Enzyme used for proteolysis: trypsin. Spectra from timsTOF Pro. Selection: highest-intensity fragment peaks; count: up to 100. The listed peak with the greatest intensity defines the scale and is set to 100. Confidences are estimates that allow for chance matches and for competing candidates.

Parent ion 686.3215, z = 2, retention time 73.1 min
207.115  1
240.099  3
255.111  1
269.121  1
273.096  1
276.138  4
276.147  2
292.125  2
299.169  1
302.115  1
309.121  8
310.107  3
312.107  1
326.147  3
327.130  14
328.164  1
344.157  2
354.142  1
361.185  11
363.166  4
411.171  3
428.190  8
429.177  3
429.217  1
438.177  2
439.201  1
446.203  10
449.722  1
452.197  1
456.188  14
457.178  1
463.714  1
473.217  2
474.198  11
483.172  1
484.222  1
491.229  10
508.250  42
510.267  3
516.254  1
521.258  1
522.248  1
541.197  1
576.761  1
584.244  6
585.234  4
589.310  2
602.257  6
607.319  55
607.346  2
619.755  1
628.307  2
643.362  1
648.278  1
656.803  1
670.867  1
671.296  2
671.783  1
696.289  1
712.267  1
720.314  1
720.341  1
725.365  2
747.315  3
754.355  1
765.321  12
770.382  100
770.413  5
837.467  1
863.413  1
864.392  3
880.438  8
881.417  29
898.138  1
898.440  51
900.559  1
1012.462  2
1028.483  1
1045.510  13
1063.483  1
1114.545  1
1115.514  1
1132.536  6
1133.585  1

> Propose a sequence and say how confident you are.
[Gln->pyro-Glu]-QQSFQYVFGER
Confidence: 0.99
Other contenders: none in contention

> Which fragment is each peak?
- b2, 240.10
- b3-H2O, 309.12
- b3-NH3, 310.11
- b3, 327.13
- y3-NH3, 344.16
- y3, 361.19
- QSF internal, 363.17
- a4, 446.20
- y7++, 449.72
- b4-H2O, 456.19
- b4-NH3, 457.18
- b4, 474.20
- y4-NH3, 491.23
- y4, 508.25
- b5-H2O, 584.24
- b5-NH3, 585.23
- y5-H2O, 589.31
- b5, 602.26
- y5, 607.32
- b6-H2O, 747.32
- b6, 765.32
- y6, 770.38
- b7, 864.39
- y7-H2O, 880.44
- y7-NH3, 881.42
- y7, 898.44
- y8-NH3, 1028.48
- y8, 1045.51
- y9-NH3, 1115.51
- y9, 1132.54

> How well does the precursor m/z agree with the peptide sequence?
Against the calculated m/z of 686.3200, the error is +2.1 ppm.